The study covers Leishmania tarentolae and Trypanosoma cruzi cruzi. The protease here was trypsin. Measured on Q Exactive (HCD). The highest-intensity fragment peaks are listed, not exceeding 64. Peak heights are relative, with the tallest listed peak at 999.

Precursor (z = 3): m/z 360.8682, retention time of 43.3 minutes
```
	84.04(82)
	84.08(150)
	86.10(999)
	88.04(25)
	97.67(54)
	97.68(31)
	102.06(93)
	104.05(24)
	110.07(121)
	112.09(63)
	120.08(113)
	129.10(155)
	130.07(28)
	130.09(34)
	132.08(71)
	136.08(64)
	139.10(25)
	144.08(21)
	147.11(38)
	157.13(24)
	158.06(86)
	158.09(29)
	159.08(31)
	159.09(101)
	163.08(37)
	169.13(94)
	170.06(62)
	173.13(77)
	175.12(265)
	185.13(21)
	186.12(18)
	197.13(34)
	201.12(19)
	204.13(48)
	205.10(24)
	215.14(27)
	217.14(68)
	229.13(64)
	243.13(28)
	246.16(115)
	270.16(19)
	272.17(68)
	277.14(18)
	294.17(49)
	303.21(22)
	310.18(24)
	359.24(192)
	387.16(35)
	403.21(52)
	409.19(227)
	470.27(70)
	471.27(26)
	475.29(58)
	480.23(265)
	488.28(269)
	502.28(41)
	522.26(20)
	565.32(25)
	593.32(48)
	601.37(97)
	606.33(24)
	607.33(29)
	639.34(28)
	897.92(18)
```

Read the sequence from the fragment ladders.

At charge 3+, a precursor m/z of 360.8682 gives a neutral mass of 1079.583 Da.

y ions: C-terminus first, starting mass water plus a proton (19.018):
y1 175.12: +156.10 = R
y2 246.16: +71.04 = A
y3 359.24: +113.08 = L/I
y4 488.28: +129.04 = E
y5 601.37: +113.09 = L/I
Last y ion to whole peptide (MH+): 479.22 = a gap that this step does not resolve

b series from the N-terminal end, starting value H+ (1.007):
b2 294.17: +293.16 = a gap, perhaps H + R
b3 409.19: +115.02 = D
b4 480.23: +71.04 = A
b5 593.32: +113.09 = L/I

These steps get as far as [gap 293.16]DALELAR, leaving the gaps open. L stands for leucine or isoleucine, which have the same mass.

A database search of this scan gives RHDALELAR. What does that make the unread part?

293.16: RH, 293.160 by calculation
Peptide mass: 1079.584 Da (calculated).

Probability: 99%
Marked peaks: 84.04 (imm. E-H2O) | 86.10 (imm. L/I) | 88.04 (imm. D) | 102.06 (imm. E) | 110.07 (imm. H) | 112.09 (imm. R-NH3) | 157.13 (AL-CO internal) | 158.09 (y1-NH3) | 175.12 (y1) | 185.13 (AL internal) | 205.10 (b3^2+) | 215.14 (LE-CO internal) | 229.13 (y2-NH3) | 243.13 (LE internal) | 246.16 (y2) | 277.14 (b2-NH3) | 294.17 (b2) | 359.24 (y3) | 409.19 (b3) | 470.27 (y4-H2O) | 480.23 (b4) | 488.28 (y4) | 565.32 (a5) | 593.32 (b5) | 601.37 (y5)